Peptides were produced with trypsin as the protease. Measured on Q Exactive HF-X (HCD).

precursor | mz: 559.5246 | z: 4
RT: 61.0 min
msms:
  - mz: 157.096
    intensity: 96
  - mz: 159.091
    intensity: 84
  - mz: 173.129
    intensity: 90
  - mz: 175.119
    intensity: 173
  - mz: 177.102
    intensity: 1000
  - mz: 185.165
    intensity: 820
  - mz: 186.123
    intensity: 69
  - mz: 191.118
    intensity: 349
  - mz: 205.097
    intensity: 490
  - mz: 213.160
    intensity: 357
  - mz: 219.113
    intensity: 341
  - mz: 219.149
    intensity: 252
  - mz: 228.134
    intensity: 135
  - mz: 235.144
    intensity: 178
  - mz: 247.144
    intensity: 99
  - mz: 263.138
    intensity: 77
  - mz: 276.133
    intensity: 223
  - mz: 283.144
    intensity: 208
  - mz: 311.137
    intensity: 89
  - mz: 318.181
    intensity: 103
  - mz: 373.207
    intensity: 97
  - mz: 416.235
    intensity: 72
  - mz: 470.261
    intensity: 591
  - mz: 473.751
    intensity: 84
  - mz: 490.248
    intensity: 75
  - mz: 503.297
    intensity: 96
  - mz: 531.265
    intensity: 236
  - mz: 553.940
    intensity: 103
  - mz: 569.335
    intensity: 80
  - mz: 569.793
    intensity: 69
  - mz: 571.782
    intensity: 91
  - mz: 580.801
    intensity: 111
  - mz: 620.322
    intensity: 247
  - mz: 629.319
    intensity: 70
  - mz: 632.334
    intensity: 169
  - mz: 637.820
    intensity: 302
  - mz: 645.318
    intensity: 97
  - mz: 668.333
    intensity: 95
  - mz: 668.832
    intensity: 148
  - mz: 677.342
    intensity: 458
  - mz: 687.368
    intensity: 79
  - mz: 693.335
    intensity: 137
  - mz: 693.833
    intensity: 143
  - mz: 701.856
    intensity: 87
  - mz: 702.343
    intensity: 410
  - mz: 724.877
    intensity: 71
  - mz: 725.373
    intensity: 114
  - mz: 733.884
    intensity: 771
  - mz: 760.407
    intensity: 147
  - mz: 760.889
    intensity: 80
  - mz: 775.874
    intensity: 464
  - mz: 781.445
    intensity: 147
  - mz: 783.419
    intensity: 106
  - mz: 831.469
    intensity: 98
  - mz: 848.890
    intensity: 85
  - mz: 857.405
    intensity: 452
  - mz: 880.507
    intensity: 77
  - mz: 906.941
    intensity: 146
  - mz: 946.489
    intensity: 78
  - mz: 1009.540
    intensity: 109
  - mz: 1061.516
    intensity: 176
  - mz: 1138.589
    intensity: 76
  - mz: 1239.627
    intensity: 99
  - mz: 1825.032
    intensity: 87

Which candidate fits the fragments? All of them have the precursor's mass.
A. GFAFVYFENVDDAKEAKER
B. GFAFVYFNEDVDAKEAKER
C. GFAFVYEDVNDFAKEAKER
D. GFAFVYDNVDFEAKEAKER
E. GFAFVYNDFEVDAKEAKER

Option A. How many b and y ions match? 17 for A, 15 for B, 10 for C, 10 for D and 12 for E.

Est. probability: 0.99
Matched peaks:
a2: 177.102
b2: 205.097
y13++: 775.874
y14++: 857.405
y12++: 702.343
internal FA-CO: 191.118
internal FA: 219.113
y11++: 637.820
internal FV-CO: 219.149
y9++: 531.265
b3: 276.133
internal YF-CO: 283.144
internal VY-CO: 235.144
y9: 1061.516
y1: 175.119
y5: 632.334
y15++: 906.941
y12-NH3++: 693.833
y12-H2O++: 693.335
y10++: 580.801
internal AFV: 318.181
internal FV: 247.144
y7: 831.469
y4: 503.297
internal YF: 311.137
y14-NH3++: 848.890
y8++: 473.751
y8: 946.489
internal VY: 263.138
y7++: 416.235